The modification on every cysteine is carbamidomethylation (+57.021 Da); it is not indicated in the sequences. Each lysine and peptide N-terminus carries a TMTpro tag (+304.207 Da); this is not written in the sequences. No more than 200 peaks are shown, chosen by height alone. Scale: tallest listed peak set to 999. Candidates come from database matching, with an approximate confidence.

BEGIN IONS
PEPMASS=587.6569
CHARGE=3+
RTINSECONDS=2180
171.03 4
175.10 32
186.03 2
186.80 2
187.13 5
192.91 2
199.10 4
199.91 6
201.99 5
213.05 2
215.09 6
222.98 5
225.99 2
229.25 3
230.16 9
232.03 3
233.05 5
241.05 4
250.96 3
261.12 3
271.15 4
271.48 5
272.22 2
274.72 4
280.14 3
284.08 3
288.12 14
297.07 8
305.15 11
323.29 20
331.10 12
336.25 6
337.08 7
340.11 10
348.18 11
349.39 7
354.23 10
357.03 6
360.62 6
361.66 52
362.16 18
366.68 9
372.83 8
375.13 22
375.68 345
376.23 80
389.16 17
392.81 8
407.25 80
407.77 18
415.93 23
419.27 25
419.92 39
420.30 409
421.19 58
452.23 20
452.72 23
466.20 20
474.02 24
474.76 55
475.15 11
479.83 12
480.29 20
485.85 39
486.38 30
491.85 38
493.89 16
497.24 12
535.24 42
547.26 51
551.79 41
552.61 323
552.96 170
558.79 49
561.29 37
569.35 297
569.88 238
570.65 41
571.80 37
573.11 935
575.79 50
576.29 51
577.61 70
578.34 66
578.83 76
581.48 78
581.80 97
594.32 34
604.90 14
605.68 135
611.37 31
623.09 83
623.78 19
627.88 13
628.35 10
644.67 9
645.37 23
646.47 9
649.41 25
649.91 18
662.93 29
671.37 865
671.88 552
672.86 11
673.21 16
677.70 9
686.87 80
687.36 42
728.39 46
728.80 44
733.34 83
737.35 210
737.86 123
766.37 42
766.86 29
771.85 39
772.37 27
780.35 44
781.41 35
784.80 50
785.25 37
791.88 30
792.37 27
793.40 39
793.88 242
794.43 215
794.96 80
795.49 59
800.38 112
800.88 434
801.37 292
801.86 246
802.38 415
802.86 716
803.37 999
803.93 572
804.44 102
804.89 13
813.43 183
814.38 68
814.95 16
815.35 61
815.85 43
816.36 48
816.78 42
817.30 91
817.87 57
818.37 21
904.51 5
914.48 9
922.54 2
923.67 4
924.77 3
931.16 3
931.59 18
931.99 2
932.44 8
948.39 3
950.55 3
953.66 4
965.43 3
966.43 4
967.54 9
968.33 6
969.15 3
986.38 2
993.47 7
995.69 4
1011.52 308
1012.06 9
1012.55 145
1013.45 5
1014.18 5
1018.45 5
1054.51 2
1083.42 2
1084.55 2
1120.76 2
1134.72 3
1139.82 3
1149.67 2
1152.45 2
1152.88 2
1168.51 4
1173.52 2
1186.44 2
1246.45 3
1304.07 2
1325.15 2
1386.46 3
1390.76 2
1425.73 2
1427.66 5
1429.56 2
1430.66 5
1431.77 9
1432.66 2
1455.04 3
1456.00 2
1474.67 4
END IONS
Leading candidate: DSSRPTPAQQTLR - 99%
Modifications: only the fixed ones
Elemental formula: C67[13C]7H126N22[15N]2O25
Monoisotopic mass: 1759.9501 Da
Protein match: Protein PhoH2 (KY5_5154, A0A291QEY8)
Protein's organism: Streptomyces formicae
Observed mass: 1759.949 Da
Order not fixed by the main ion series: P5-T6, P7-A8
Labelled peaks: y(12)^2 671.37 | b(1) 420.30 | b(4)^2 375.68 | y(9) 1011.52 | b(12)^2 793.88 | b(11)^2 737.35 | y(7) 813.43 | precursor-H2O^3 581.80 | b(4)-NH3 733.34 | b(9)^2 623.09 | b(10)^2 686.87 | y(7)^2 407.25 | y(7) isotope 814.38 | b(1) isotope 421.19 | b(6)^2 474.76 | b(3)-H2O 576.29 | b(8)^2 558.79 | b(3) 594.32 | y(1) 175.10 | y(5) 645.37 | y(5) isotope 646.47

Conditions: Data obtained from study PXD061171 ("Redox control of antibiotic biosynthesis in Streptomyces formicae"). Derived from Streptomyces formicae. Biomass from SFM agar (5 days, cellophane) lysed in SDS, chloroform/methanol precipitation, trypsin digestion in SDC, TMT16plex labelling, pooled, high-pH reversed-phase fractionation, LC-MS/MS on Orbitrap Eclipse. Recorded for this sample: material: whole-cell biomass; medium: SFM agar; time: 5 days growth. The protease here was trypsin. Spectra were recorded on Orbitrap Eclipse using CID fragmentation. Fragments were measured at unit resolution, so match them within 0.5 m/z.